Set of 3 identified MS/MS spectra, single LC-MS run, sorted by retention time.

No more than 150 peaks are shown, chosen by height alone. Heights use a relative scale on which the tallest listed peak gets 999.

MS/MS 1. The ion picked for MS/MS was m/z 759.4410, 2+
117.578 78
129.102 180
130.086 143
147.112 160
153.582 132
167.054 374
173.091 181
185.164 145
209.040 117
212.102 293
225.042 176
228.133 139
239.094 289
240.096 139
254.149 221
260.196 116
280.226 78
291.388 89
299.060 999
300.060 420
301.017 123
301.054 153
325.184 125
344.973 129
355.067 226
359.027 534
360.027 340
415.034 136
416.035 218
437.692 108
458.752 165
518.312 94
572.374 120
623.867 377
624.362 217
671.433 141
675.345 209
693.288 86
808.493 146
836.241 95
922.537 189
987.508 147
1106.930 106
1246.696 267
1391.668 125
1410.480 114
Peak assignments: y11^2+ = 623.867, y11 = 1246.696, b3-18 = 254.149, y8 = 922.537, b2 = 173.091, y1-18 = 129.102, y1 = 147.112, y7 = 808.493, y1-17 = 130.086, y6 = 671.433, int. PNI = 325.184, y5 = 572.374, y2 = 260.196, y9^2+ = 518.312
Call: ATVPNINHVLQALK, almost certain
Calculated mass: 1516.8726 Da; Explained intensity: 27%; Bond coverage: 9 of 13; Organism: Nitrospira moscoviensis; Observed mass: 1516.867 Da; Residues the ladder does not order: A1-T2, P4-N5, L10-A12

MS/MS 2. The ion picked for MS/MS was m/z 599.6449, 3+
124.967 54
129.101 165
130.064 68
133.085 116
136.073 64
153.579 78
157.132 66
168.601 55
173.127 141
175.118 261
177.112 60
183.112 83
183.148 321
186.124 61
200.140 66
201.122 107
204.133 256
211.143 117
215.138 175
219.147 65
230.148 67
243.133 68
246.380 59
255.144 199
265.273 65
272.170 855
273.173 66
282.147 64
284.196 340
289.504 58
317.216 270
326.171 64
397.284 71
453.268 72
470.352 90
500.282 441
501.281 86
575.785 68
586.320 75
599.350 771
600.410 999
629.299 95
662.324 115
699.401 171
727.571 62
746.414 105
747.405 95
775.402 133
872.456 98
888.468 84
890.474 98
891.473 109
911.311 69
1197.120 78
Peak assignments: y2 = 272.170, y4 = 500.282, y1 = 175.118, y2-17 = 255.144, a2 = 215.138, y8 M+1 = 891.473, y6 = 746.414, y8 = 890.474, y8-18 = 872.456, b6-18 = 629.299, y4 M+1 = 501.281, b2 = 243.133, y2 M+1 = 273.173, b3-18 = 326.171
Call: ELTVM(ox)GLFGSFVVEPR, highly likely
Calculated mass: 1795.9179 Da; Explained intensity: 32%; Bond coverage: 6 of 15; Organism: Nitrospira moscoviensis; Observed mass: 1795.913 Da; Residues the ladder does not order: E1-L2, T3-F8, G9-S10, F11-V12, V13-E14

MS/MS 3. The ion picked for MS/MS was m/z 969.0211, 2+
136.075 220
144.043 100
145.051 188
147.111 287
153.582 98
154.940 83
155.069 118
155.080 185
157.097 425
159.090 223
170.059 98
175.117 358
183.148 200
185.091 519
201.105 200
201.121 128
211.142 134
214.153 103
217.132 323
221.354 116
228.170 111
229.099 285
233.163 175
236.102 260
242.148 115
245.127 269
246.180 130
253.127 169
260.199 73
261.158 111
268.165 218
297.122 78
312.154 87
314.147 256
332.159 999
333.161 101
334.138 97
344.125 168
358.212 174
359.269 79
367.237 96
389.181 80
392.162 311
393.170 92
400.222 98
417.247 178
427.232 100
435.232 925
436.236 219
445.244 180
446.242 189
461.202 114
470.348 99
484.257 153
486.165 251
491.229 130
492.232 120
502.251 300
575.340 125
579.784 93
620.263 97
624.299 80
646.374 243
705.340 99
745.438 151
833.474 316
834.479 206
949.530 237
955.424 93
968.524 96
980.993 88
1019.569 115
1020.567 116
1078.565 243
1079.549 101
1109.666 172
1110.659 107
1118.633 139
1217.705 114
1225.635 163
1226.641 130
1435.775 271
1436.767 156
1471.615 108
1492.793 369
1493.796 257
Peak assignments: b3 = 332.159, b2 = 185.091, a2 = 157.097, y14 = 1492.793, y1 = 147.111, y13 = 1435.775, y14 M+1 = 1493.796, b3-18 = 314.147, y10 = 1078.565, y6 = 646.374, y9 = 949.530, int. LGP = 268.165, b4 = 445.244, a4 = 417.247, int. PFL = 358.212, y11 = 1225.635, y13 M+1 = 1436.767, b5-18 = 484.257, y7 = 745.438, y2 = 246.180, y11 M+1 = 1226.641, y5 = 575.340, y2-18 = 228.170, b3 M+1 = 333.161, b4-18 = 427.232, int. FEG = 334.138, y3 = 359.269
Call: SPFLGPLFEGFVASEIVK, almost certain
Calculated mass: 1936.0346 Da; Explained intensity: 39%; Bond coverage: 13 of 17; Organism: Nitrospira moscoviensis; Observed mass: 1936.028 Da; Residues the ladder does not order: S1-P2, P6-L7, G10-F11, S14-E15
Likely interfering peptide: IDPMYVVVSVPESFLLK, 2+, precursor 968.52. Ions: y7 = 833.474, y9 = 1019.569, y10 = 1118.633, y11 = 1217.705

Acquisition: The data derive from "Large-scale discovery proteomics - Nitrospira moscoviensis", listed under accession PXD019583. This one is from Nitrospira moscoviensis. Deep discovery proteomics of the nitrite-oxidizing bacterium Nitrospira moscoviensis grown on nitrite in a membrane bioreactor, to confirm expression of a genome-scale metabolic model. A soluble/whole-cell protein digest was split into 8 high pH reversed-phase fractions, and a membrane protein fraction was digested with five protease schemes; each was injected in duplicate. The peptides come from proteins digested with trypsin. The experiment used Q Exactive as its mass spectrometer.